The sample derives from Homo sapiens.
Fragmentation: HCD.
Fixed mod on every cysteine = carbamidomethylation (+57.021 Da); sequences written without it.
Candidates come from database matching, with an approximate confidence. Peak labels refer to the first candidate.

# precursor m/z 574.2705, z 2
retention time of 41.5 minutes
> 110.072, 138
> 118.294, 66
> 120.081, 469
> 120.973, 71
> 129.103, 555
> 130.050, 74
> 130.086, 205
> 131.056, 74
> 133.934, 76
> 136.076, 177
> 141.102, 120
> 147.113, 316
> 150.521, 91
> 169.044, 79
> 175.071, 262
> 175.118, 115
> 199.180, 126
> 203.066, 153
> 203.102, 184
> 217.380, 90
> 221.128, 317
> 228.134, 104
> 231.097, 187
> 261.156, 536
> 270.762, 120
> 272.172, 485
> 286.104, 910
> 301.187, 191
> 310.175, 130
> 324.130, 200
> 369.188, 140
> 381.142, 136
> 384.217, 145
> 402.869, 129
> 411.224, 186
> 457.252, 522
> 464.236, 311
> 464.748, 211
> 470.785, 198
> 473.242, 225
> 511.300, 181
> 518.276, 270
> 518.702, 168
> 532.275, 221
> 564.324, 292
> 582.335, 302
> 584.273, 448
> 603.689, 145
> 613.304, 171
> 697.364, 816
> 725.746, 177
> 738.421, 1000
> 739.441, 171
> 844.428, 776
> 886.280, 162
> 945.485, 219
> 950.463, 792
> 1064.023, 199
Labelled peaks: 110.072 imm(H) | 120.081 imm(F) | 129.103 y1-H2O | 130.086 y1-NH3 | 147.113 y1 | 175.071 a2 | 203.066 b2 | 261.156 y2 | 286.104 b3-H2O | 324.130 int DAH | 464.236 y8-H2O++ | 473.242 y8++ | 511.300 y4 | 582.335 y5 | 697.364 y6 | 844.428 y7 | 945.485 y8
Match: DSTFDAHINK
Confidence: 99%
Formula: C49H74N14O18 | Theoretical neutral mass: 1146.5306 Da | Mass error: -3.6 ppm | Protein match: Protein kinase C theta type (PRKCQ, Q04759) | Stretches of unproven order: D1-S2, H7-I8